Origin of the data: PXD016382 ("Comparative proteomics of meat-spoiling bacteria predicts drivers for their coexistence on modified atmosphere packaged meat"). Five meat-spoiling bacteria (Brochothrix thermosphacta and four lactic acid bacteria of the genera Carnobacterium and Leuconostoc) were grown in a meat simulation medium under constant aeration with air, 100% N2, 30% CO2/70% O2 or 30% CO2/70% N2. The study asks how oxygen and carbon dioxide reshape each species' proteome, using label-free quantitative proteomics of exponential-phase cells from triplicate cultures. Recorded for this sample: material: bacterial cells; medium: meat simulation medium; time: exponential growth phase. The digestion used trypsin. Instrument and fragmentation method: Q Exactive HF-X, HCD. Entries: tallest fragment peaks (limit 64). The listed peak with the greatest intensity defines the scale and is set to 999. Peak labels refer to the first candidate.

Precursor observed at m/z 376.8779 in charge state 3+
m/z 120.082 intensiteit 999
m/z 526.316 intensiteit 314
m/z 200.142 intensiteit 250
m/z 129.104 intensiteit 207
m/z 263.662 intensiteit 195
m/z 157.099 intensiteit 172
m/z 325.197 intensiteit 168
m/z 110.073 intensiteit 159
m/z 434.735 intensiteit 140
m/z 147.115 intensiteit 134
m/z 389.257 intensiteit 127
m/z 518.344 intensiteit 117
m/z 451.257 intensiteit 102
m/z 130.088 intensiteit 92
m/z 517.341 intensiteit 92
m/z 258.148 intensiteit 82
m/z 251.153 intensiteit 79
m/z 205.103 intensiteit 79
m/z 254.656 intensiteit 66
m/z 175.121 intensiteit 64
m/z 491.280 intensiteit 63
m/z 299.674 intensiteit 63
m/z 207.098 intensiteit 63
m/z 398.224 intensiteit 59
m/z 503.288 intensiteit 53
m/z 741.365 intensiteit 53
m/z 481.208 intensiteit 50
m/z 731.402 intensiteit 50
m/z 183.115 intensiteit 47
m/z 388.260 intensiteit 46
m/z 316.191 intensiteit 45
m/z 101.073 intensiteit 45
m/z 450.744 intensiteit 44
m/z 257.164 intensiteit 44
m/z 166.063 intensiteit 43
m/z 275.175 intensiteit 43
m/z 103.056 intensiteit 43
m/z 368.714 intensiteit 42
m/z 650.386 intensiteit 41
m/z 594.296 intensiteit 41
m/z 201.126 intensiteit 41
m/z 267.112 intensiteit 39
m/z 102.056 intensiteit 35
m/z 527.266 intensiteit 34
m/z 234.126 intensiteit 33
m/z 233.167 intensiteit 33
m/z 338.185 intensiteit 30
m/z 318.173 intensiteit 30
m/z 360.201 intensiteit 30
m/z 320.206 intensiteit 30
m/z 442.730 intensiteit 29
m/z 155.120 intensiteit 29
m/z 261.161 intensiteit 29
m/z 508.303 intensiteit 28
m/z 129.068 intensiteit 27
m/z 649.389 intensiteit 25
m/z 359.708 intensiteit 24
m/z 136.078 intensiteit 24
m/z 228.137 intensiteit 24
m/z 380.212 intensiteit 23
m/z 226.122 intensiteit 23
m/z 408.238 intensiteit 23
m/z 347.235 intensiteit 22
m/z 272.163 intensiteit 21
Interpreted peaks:
y1 +K: 147.115
y2 +Q: 275.175
y3 +I: 388.260
y4 +D: 503.288
y6 +EV: 731.402
y7++ +H: 434.735
y8++ +I: 491.280
b2 +FI: 261.161
b3 +H: 398.224
b4 +E: 527.266
b6 +VD: 741.365
y1-H2O: 129.104
y1-NH3: 130.088
y2-H2O: 257.164
y2-NH3: 258.148
b3-H2O: 380.212
a2: 233.167
internal HEVD: 481.208
immonium Q: 101.073
immonium E: 102.056
immonium H: 110.073
immonium F: 120.082
Match: FIHEVDIQK
Est. probability: 0.99
Precursor error: +12.7 ppm
Explained intensity: 47%
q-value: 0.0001
Protein: DEAD/DEAH box helicase family protein (KII88_09180, A0AB35G1V1)
Residues: 404-412
Protein's organism: Leuconostoc gelidum